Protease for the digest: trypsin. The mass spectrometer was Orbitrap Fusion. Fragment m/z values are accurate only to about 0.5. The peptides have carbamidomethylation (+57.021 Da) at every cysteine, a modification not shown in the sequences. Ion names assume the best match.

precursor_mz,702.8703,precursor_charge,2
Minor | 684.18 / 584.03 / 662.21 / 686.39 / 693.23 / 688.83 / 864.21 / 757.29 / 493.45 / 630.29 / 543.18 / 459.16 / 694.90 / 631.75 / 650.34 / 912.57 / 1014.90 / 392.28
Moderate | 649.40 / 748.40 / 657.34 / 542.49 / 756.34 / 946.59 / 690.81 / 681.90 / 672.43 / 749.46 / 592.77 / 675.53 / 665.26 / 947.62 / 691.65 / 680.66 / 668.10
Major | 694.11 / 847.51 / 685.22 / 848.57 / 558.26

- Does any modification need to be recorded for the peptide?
  No modification to report.

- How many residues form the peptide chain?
  Peptide length = 14 residues.

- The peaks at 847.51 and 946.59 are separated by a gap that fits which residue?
  Delta = 99.08; match: valine (V) (residue mass 99.07).

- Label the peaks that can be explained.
  392.28 y(4)+, 459.16 b(4)+, 542.49 y(11)++, 558.26 b(5)+, 649.40 y(7)+, 650.34 y(7)+ isotope, 657.34 b(6)+, 694.11 prec-H2O++, 748.40 y(8)+, 749.46 y(8)+ isotope, 756.34 b(7)+, 757.29 b(7)+ isotope, 847.51 y(9)+, 848.57 y(9)+ isotope, 912.57 b(9)+, 946.59 y(10)+, 947.62 y(10)+ isotope

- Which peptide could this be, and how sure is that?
  1) YGTHVVVGVTMGGK (99%)

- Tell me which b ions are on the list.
  b4, b5, b6, b7 and b9.

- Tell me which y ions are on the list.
  y4, y7, y8, y9, y10 and y11.

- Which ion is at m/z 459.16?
  Ion: b(4)+. m/z: 459.16. Corresponds to the first 4 residues (YGTH), charge 1+.